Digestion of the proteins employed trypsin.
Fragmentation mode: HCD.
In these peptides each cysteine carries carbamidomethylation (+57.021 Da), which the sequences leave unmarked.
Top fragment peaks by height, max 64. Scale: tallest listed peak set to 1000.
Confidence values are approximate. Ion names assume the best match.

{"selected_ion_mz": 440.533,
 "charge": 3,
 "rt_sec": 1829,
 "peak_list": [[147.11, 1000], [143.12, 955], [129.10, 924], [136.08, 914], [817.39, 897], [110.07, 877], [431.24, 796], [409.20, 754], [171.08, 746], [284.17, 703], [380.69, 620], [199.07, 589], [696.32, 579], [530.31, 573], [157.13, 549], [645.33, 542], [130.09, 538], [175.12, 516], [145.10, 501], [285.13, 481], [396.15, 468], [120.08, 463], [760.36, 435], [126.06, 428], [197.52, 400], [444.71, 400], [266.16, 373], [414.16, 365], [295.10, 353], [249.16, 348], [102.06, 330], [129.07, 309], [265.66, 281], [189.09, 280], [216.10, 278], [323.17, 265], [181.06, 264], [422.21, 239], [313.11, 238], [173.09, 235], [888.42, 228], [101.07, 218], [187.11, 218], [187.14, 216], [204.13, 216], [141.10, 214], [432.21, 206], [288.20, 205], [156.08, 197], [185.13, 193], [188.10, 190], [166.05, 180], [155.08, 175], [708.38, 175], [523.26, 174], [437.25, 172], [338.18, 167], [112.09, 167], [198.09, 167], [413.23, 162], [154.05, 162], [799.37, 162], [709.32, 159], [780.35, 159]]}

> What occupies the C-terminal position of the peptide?
It is lysine (K).

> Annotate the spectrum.
internal-AG-CO = 101.07 | a1 = 102.06 | Imm-H = 110.07 | Imm-F = 120.08 | internal-AG = 129.07 | y1-H2O = 129.10 | y1-NH3 = 130.09 | internal-TA-CO = 145.10 | y1 = 147.11 | internal-TA-H2O = 155.08 | internal-TA = 173.09 | internal-NT-CO = 188.10 | a2 = 189.09 | internal-NT-H2O = 198.09 | b2-H2O = 199.07 | internal-NT = 216.10 | y4++ = 265.66 | y2-H2O = 266.16 | y2 = 284.17 | internal-FH = 285.13 | b3-H2O = 313.11 | y5++ = 323.17 | y6++ = 380.69 | y7++ = 409.20 | y3-H2O = 413.23 | b4-H2O = 414.16 | y3 = 431.24 | y8++ = 444.71 | y4 = 530.31 | y5 = 645.33 | y6 = 760.36 | y7-H2O = 799.37 | y7 = 817.39 | y8 = 888.42

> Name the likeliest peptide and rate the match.
1) ESNTAGN(+0.98)DVFHK, probability 99%

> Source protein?
Chloride intracellular channel protein 3 (CLIC3, O95833), residues 100 to 111.

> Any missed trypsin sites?
No missed sites.